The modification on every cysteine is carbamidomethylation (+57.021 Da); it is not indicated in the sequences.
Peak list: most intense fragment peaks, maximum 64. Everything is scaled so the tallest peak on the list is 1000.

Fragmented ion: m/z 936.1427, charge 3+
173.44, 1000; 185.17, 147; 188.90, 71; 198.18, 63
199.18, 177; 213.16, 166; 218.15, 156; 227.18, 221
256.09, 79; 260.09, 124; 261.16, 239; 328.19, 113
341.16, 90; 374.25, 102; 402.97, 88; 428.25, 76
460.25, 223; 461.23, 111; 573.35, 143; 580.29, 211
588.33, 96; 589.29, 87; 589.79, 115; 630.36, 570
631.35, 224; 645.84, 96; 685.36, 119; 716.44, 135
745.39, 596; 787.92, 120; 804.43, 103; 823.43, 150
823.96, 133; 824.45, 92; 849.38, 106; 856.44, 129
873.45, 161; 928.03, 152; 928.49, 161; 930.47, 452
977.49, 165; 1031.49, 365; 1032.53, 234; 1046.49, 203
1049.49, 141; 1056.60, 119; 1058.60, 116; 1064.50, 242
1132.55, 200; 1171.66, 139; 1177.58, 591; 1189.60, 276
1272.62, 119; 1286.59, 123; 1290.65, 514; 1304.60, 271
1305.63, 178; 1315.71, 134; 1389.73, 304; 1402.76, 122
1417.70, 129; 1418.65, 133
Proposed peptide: KIGEQEYESLLVIDGTTGQN(deam)GLNQAK, probability 98%
Precursor mass error: +1.1 ppm; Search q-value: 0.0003; Measured neutral mass: 2805.406 Da; Stretches of unproven order: K1-E4, Q5-E6, Y7-S9, N23-Q24, A25-K26
Fragment annotation:
* 185.17 = internal LV-CO
* 199.18 = internal LL-CO
* 213.16 = internal LV
* 218.15 = y2
* 227.18 = internal LL
* 328.19 = internal VID
* 428.25 = b4
* 460.25 = y4
* 573.35 = y5
* 580.29 = b10-H2O++
* 589.29 = b10++
* 589.79 = b10++ isotope
* 630.36 = y6
* 645.84 = b11++
* 685.36 = b6
* 745.39 = y7
* 873.45 = y8
* 930.47 = y9
* 1031.49 = y10
* 1046.49 = b9-H2O
* 1064.50 = b9
* 1132.55 = y11
* 1177.58 = b10
* 1189.60 = y12
* 1286.59 = y13-H2O
* 1290.65 = b11
* 1304.60 = y13
* 1389.73 = b12
* 1417.70 = y14

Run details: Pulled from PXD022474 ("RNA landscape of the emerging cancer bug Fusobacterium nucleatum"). Species: Fusobacterium nucleatum subsp. nucleatum ATCC 23726. Sample conditions: strain: ATCC 23726. Proteolysis was carried out with trypsin. Fragmentation: HCD; instrument: Orbitrap Fusion.